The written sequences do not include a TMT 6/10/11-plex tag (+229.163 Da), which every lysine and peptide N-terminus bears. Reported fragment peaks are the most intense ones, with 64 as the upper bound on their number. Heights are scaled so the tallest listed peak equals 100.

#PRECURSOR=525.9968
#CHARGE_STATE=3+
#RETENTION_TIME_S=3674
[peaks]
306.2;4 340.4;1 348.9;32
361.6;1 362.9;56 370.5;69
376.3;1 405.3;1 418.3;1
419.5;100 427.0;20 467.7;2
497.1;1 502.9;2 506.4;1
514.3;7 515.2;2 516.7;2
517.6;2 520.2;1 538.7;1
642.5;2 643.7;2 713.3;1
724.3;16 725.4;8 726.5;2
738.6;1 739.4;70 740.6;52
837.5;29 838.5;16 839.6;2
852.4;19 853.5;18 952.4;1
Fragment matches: b4²⁺ at 306.2; b5²⁺ at 362.9; y7²⁺ at 370.5; b6²⁺ at 419.5; y8²⁺ at 427.0; b3 at 514.3; b3 M+1 at 515.2; b5 at 724.3; b5 M+1 at 725.4; y7 at 739.4; b6 at 837.5; b6 M+1 at 838.5; y8 at 852.4
Proposed peptide: AVNPIIPPTGLVR
Confidence in the match: fairly confident
Next best: none
Modified residues: only the fixed ones
Formula: C70[13C]4H127N18[15N]O18
Calculated monoisotopic mass: 1574.9711 Da
Precursor error: -1.6 ppm
Matched intensity: 76%
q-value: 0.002
Protein: DNA-directed RNA polymerase III subunit RPC6 (POLR3F, Q9H1D9)
Taxon: Homo sapiens
Residues the ladder does not order: A1-N3, P7-R13

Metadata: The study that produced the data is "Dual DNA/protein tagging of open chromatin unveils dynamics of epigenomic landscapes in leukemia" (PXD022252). In terms of species, the sample is from Homo sapiens. Sample conditions: material: nuclear lysate; extract: streptavidin enrichment of biotin-tagged chromatin proteins. Digestion: trypsin. Mass spectrometer: LTQ Orbitrap. Fragmentation method: CID. Fragment tolerance: 0.5 m/z.